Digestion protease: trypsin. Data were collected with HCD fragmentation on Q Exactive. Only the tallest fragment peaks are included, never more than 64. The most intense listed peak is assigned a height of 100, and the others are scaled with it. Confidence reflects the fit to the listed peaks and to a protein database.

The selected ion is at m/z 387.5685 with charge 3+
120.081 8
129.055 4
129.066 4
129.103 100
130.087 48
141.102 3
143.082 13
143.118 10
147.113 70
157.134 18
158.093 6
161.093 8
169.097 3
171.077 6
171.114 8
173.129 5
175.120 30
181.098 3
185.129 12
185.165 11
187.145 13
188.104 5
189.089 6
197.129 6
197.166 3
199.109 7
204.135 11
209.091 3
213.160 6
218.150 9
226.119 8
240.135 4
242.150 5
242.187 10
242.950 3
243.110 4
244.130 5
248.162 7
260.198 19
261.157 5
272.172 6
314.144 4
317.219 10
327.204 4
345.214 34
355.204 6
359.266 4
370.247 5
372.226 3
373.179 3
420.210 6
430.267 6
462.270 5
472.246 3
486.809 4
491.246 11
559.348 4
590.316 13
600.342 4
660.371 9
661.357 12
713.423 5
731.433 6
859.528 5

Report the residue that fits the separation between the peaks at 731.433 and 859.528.
The match is lysine (K): gap 128.095, residue mass 128.095.

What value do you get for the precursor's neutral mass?
The calculation (m/z − 1.00728) × 3 returns 1159.684 Da.

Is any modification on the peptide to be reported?
Yes, list deamidation on N5.

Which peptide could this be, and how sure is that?
* STLKN(+0.98)KEVIK [95%]

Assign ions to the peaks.
129.103 y(1)-18, 147.113 y(1), 130.087 y(1)-17, 260.198 y(2), 242.187 y(2)-18, 161.093 a(2), 731.433 y(6), 171.077 b(2)-18, 189.089 b(2), 430.267 b(4), 859.528 y(7), 713.423 y(6)-18, 359.266 y(3), 486.809 y(8)^2+, 372.226 KN(+0.98)K internal

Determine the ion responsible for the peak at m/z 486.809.
You are looking at y(8)^2+ at m/z 486.809, which corresponds to the last 8 residues (LKNKEVIK), charge 2+.

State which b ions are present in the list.
b2 and b4.